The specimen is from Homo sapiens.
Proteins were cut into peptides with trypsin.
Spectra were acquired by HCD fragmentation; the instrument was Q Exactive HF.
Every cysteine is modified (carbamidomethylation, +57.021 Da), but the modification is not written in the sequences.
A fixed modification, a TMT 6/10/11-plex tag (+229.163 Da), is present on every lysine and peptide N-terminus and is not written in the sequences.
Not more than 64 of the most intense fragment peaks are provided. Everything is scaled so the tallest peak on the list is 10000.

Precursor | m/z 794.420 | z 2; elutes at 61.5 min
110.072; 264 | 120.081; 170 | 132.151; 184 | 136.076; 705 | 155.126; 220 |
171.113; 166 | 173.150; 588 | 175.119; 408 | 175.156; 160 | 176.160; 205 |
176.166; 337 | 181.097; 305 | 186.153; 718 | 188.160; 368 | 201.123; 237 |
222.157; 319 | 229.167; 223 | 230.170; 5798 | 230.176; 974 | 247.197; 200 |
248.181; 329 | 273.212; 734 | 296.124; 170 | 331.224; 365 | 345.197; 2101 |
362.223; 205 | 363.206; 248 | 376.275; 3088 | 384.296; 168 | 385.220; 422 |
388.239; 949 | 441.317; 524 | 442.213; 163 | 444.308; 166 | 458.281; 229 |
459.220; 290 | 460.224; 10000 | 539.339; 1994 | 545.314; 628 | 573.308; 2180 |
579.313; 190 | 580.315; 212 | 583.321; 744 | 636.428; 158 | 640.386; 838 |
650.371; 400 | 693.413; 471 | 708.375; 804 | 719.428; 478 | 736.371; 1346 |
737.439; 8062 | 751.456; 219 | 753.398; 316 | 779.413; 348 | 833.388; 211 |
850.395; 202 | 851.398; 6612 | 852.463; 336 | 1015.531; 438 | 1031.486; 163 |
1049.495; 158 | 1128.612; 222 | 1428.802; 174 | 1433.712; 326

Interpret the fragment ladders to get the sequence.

The precursor sits at m/z 794.420 with charge 2+, so the neutral mass is 1586.825 Da.

Here is the y series, read from the C-terminus and starting from water plus a proton (19.018):
y1 376.275: +357.257 = K(+229.16)
y2 539.339: +163.064 = Y
y3 640.386: +101.047 = T
y4 737.439: +97.053 = P
y5 852.463: +115.024 = D
y6 1015.531: +163.068 = Y
y7 1128.612: +113.081 = L/I
Last y ion to whole peptide (MH+): 459.22 = maybe D + D, after taking off the terminal +229.16

b series (read from the N-terminus; start 1.007, a proton):
b1 345.197: +344.190 = D with the terminal +229.16
b2 460.224: +115.027 = D
b3 573.308: +113.084 = L/I
b4 736.371: +163.063 = Y
b5 851.398: +115.027 = D
b7 1049.495: +198.097 = a mass that would fit P + T
End of the b ladder to MH+ - H2O: 520.33 = a mass that would fit K(+229.16) + Y

The matching peptide is DDIYDPTYK; 1586.823 Da is its calculated mass. These steps cannot tell L from I.

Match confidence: very strong, 99%
Matched peaks: 460.224 = b2; 737.439 = y4; 851.398 = b5; 230.170 = cleaved tag; 376.275 = y1; 573.308 = b3; 345.197 = b1; 539.339 = y2; 736.371 = b4; 640.386 = y3; 708.375 = a4; 136.076 = Imm-Y; 545.314 = a3; 719.428 = y4-H2O; 1015.531 = y6; 852.463 = y5; 1128.612 = y7; 833.388 = b5-H2O; 1031.486 = b7-H2O; 442.213 = b2-H2O; 1049.495 = b7